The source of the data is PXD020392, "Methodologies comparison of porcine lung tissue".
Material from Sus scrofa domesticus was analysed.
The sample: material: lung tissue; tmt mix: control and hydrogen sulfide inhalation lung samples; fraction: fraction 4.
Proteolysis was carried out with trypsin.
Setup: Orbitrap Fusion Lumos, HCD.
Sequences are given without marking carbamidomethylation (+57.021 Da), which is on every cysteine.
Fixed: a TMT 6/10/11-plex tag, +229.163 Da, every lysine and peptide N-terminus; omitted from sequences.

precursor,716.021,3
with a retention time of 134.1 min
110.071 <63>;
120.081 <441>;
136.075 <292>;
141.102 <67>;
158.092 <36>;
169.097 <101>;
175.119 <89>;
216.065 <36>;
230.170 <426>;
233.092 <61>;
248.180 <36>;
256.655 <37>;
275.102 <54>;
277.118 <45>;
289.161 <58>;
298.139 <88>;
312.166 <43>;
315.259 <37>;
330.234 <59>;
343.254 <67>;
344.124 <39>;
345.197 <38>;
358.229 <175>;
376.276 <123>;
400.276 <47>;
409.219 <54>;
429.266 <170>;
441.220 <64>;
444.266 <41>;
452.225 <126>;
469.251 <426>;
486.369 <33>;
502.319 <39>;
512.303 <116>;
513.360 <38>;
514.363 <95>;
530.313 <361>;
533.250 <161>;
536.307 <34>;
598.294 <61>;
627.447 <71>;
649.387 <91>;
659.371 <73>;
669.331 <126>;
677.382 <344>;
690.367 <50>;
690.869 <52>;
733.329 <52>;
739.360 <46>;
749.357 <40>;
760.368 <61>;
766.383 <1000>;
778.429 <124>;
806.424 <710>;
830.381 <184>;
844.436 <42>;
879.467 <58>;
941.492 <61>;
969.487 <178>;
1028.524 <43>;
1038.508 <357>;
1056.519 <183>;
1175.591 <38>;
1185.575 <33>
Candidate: QATFEYSFIPAEPM[Oxidation]GGR
Assignment confidence: 90%
Alternative assignments: QATFEYSFIPAEP[Oxidation]MGGR, probability 10%
The doubt is over which residue is modified.
Calculated mass: 2145.0404 Da
Explained intensity: 81%
Backbone bonds with an ion: 12 of 16
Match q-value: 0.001
Explained peaks, taking the likeliest candidate:
m/z 175.119: y1
m/z 289.161: y3
m/z 533.250: y5
m/z 733.329: y7
m/z 830.381: y8
m/z 358.229: b1
m/z 429.266: b2
m/z 530.313: b3
m/z 677.382: b4
m/z 806.424: b5
m/z 969.487: b6
m/z 1056.519: b7
m/z 158.092: y1-NH3
m/z 469.251: y5-CH4SO
m/z 598.294: y6-CH4SO
m/z 669.331: y7-CH4SO
m/z 766.383: y8-CH4SO
m/z 879.467: y9-CH4SO
m/z 512.303: b3-H2O
m/z 659.371: b4-H2O
m/z 1038.508: b7-H2O
m/z 1185.575: b8-H2O
m/z 330.234: a1
m/z 502.319: a3
m/z 649.387: a4
m/z 778.429: a5
m/z 941.492: a6
m/z 1028.524: a7
m/z 141.102: PA-CO internal
m/z 169.097: PA internal
m/z 277.118: FE internal
m/z 298.139: PAE internal
m/z 120.081: imm. F
m/z 136.075: imm. Y
m/z 230.170: tag ion